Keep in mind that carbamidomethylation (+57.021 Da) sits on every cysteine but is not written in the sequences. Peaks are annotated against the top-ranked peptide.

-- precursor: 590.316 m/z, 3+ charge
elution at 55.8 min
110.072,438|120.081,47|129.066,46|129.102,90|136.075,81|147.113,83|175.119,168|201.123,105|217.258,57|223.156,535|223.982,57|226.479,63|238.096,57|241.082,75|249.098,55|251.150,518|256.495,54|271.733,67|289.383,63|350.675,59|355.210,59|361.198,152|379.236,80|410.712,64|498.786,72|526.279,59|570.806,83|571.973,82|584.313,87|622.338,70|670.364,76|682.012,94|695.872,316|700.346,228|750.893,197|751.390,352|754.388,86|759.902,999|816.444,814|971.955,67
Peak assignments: y1 at 175.119, y6^2+ at 379.236, y10^2+ at 622.338, y11^2+ at 695.872, y12^2+ at 759.902, y13^2+ at 816.444, b2 at 251.150, b4 at 526.279, b6 at 754.388, y12-H2O^2+ at 750.893, y12-NH3^2+ at 751.390, b3-H2O at 361.198, a2 at 223.156, prec-H2O^3+ at 584.313, Imm-H at 110.072, Imm-F at 120.081
Proposed sequence: HLQFVEEEAELLRR - 0.99
PTMs: none
Observed mass: 1767.926 Da
Residues whose order the peaks leave open: V5-E6, A9-R13

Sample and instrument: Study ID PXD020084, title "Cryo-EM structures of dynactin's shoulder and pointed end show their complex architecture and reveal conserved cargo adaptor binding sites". The material is from Homo sapiens. Experimental condition: run type: fraction series; material: purified dynactin complex from brain; treatment: BS3 crosslinking; dose: 1.5 mM BS3; time: 2 hours crosslinking at 4 °C; extract: strong cation exchange crosslink enrichment; fraction: SCX fractions 22-23. The peptides result from digestion with trypsin. The instrument was Orbitrap Fusion Lumos.